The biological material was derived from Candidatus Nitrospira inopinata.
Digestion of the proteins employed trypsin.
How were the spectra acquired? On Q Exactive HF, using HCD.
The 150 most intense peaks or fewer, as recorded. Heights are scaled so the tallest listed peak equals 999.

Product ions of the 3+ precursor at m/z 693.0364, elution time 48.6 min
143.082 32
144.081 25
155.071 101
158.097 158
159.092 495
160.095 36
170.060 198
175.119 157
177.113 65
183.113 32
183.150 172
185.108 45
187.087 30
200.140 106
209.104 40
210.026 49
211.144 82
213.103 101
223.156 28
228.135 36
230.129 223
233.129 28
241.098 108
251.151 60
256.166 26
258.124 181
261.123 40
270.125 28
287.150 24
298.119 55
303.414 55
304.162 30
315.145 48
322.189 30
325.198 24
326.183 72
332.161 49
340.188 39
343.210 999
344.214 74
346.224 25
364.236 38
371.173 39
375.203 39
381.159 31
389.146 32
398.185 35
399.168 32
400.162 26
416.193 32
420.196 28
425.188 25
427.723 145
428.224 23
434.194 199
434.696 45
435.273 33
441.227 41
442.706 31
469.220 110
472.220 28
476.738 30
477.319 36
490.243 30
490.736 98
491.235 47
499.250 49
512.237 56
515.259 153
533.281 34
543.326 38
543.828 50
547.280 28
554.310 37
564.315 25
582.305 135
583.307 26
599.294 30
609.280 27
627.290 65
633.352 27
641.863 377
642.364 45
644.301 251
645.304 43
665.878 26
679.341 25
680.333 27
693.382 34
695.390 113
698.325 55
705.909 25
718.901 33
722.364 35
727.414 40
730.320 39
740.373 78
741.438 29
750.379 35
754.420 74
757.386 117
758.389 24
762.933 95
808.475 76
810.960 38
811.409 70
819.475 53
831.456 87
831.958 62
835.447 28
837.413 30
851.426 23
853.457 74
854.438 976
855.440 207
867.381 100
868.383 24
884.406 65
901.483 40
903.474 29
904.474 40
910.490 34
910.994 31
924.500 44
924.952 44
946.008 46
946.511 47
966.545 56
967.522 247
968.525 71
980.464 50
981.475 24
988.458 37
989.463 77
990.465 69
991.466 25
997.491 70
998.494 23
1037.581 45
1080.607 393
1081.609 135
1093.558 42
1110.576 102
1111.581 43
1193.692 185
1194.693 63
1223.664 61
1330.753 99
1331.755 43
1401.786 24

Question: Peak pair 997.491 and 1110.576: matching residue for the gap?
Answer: The observed gap, 113.085, agrees with the residue mass of leucine or isoleucine (L/I), 113.084.

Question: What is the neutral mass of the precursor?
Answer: With 1.00728 as the proton mass, (m/z − 1.00728) × 3 = 2076.087 Da.

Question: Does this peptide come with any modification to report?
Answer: Negative.

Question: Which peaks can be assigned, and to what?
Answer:
343.210 y3
854.438 y8
159.092 Imm-W
1080.607 y10
644.301 y6
967.522 y9
230.129 a2
855.440 y8 iso1
1193.692 y11
258.124 b2
183.150 internal IP-CO
175.119 y1
515.259 y5
427.723 y8++
582.305 internal PYAHI
1081.609 y10 iso1
757.386 y7
695.390 internal PYAHII
469.220 internal PYAH
1110.576 b10
1330.753 y12
831.456 y15++
211.144 internal IP
344.214 y3 iso1
326.183 y3-NH3
968.525 y9 iso1
997.491 b9
884.406 b8
1194.693 y11 iso1
831.958 y15++ iso1
1223.664 b11
251.151 internal HI
512.237 internal PIEGD
499.250 b9++
332.161 internal PYA
315.145 b3
946.511 y18++ iso1
946.008 y18++
1331.755 y12 iso1
645.304 y6 iso1
1111.581 b10 iso1
901.483 y17-H2O++
261.123 internal PY
209.104 internal AH
340.188 internal PIE
364.236 internal HII
160.095 Imm-W iso1
477.319 internal HIII
398.185 b4-H2O
910.490 y17++
435.273 internal AHII
416.193 b4
442.706 b8++
910.994 y17++ iso1
490.243 b9-H2O++
322.189 internal AHI
837.413 y8-NH3
223.156 internal HI-CO
233.129 internal PY-CO
583.307 internal PYAHI iso1
665.878 y12++
287.150 a3
1401.786 y13
325.198 y3-H2O
758.389 y7 iso1
998.494 b9 iso1
428.224 y8++ iso1

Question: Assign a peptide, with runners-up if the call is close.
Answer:
1. WAGTPYAHIIIPIEGDPAR - 99%